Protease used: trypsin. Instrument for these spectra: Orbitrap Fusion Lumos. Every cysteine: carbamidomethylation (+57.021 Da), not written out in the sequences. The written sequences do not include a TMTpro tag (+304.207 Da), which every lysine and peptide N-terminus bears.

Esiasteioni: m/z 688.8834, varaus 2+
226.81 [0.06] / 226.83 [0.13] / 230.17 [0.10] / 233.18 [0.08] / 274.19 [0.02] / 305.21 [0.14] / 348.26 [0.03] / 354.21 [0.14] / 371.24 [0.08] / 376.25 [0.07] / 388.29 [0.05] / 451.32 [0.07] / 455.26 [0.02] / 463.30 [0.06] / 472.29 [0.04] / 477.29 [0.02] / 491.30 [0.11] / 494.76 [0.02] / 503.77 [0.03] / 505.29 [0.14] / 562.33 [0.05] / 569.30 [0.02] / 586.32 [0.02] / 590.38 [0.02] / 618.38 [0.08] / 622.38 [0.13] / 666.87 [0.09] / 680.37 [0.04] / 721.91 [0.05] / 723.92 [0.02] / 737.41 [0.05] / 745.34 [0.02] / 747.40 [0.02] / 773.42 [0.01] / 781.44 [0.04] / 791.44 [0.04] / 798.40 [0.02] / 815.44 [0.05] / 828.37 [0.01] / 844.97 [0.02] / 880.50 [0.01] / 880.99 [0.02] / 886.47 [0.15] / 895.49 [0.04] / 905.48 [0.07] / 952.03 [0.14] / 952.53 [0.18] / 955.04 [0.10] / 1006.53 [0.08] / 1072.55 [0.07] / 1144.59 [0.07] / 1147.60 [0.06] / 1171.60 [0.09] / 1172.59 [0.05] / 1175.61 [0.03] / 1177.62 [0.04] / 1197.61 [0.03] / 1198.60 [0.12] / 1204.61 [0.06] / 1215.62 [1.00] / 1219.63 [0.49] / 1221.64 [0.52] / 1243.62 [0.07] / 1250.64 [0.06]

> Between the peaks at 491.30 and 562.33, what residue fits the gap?
That is a gap of 71.03, so it matches alanine (A) (residue mass 71.04).

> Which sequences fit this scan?
WAQTNTPVR
Match probability: 99%

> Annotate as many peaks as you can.
274.19 y(2)+; 371.24 y(3)+; 472.29 y(4)+; 586.32 y(5)+; 815.44 y(7)+; 886.47 y(8)+; 491.30 b(1)+; 562.33 b(2)+; 791.44 b(4)+; 905.48 b(5)+; 1006.53 b(6)+; 354.21 y(3)-NH3+; 455.26 y(4)-NH3+; 569.30 y(5)-NH3+; 798.40 y(7)-NH3+; 773.42 b(4)-H2O+; 463.30 a(1)+; 680.37 precursor-NH3++; 305.21 whole tag